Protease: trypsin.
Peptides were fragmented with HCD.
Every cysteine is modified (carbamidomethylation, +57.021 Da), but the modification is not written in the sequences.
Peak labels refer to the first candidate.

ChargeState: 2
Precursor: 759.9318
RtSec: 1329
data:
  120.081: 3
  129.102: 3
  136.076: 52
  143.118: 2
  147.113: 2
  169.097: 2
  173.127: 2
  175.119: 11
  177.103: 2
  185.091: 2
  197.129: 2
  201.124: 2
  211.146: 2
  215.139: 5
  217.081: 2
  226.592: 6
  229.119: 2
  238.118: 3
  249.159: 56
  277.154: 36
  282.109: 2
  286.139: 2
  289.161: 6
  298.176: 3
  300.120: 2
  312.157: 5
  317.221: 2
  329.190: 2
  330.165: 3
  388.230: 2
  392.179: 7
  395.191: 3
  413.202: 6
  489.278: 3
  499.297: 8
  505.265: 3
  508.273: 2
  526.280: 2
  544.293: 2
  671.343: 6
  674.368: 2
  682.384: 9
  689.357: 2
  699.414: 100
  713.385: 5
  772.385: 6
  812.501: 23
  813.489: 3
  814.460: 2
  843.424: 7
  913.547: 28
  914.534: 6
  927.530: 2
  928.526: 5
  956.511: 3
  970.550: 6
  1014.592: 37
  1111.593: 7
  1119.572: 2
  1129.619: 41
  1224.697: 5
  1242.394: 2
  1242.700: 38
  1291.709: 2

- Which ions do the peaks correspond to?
  175.12 y1 +R, 289.16 y2 +N, 388.23 y3 +V, 489.28 y4 +T, 699.41 y6 +PL, 812.50 y7 +L, 913.55 y8 +T, 1014.59 y9 +T, 1129.62 y10 +D, 1242.70 y11 +L, 277.15 b2 +LY, 505.27 b4 +LD, 682.38 y6-17, 1224.70 y11-18, 249.16 a2, 173.13 internal TV-28, 197.13 internal TL-18, 201.12 internal TV, 211.15 internal LP, 215.14 internal TL, 217.08 internal DT, 229.12 internal LD, 312.16 internal LDT-18, 330.17 internal LDT, 392.18 internal YLD, 136.08 immonium Y

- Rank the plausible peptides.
  LYLDTTLPLTVNR [very high]

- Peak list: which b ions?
  b2 and b4.

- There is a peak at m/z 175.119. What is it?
  That peak, m/z 175.119, is y1: the last residue (R), charge 1+.

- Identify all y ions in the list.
  y1, y2, y3, y4, y6, y7, y8, y9, y10 and y11.